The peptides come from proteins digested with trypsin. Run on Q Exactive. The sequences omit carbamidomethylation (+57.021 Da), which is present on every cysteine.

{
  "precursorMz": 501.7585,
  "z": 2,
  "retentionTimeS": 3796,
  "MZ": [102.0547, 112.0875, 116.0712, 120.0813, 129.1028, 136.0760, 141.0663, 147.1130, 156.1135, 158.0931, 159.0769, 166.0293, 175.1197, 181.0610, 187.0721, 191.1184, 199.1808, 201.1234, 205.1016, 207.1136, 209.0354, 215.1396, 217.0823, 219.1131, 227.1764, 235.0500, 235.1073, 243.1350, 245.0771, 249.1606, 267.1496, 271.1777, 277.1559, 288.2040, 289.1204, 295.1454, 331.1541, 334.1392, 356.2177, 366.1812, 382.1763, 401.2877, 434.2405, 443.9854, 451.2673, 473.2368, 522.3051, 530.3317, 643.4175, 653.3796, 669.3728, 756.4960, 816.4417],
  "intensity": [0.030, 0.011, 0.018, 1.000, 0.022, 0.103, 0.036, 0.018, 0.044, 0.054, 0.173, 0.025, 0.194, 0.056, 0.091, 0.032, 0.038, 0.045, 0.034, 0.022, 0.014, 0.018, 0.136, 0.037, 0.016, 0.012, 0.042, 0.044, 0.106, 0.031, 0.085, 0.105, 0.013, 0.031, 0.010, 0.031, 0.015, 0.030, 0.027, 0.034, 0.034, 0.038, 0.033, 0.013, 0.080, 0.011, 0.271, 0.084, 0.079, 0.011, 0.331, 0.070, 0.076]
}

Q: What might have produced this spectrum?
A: DAFFAYLR
Estimated probability: 99%

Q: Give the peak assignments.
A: 175.12 = y1 | 288.20 = y2 | 451.27 = y3 | 522.31 = y4 | 669.37 = y5 | 816.44 = y6 | 187.07 = b2 | 334.14 = b3 | 158.09 = y1-NH3 | 271.18 = y2-NH3 | 434.24 = y3-NH3 | 159.08 = a2 | 191.12 = AF-CO internal | 207.11 = AY-CO internal | 219.11 = AF internal | 235.11 = AY internal | 249.16 = YL-CO internal | 267.15 = FF-CO internal | 277.16 = YL internal | 295.15 = FF internal | 366.18 = AFF internal | 382.18 = FAY internal | 112.09 = imm R-NH3 | 120.08 = imm F | 136.08 = imm Y
Likely interfering peptide: DELLELIR (2+), giving 245.08 = b2 | 401.29 = y3 | 530.33 = y4 | 643.42 = y5 | 756.50 = y6